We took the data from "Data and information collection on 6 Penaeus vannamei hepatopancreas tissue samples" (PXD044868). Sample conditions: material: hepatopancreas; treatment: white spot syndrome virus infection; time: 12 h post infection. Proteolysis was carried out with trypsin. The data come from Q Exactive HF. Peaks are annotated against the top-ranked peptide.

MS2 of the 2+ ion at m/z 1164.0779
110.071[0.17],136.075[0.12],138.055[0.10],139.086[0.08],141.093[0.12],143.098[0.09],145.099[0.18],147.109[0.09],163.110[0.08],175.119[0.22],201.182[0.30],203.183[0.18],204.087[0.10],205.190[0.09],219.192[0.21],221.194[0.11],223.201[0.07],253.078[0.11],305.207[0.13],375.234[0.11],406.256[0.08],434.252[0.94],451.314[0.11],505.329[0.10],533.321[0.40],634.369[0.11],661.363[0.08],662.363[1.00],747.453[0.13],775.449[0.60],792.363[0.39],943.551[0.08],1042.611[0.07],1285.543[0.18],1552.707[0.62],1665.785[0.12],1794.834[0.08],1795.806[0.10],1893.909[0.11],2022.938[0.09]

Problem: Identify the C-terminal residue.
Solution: Arginine [R].

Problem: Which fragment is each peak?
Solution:
m/z 136.075: Y immonium
m/z 175.119: y(1)
m/z 375.234: y(3)
m/z 406.256: a(1)
m/z 434.252: b(1)
m/z 505.329: a(2)
m/z 533.321: b(2)
m/z 634.369: a(3)
m/z 662.363: b(3)
m/z 747.453: a(4)
m/z 775.449: b(4)
m/z 792.363: y(6)
m/z 943.551: b(6)
m/z 1042.611: b(7)
m/z 1285.543: y(10)
m/z 1552.707: y(13)
m/z 1665.785: y(14)
m/z 1794.834: y(15)
m/z 1893.909: y(16)
m/z 2022.938: b(15)-NH3

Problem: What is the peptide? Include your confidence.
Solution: (+304.21)-EVELPAVSQYDC(+57.02)QESLR
Estimated probability: 0.99

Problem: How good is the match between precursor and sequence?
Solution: Since the calculated m/z is 1164.0782, the error works out to -0.2 ppm.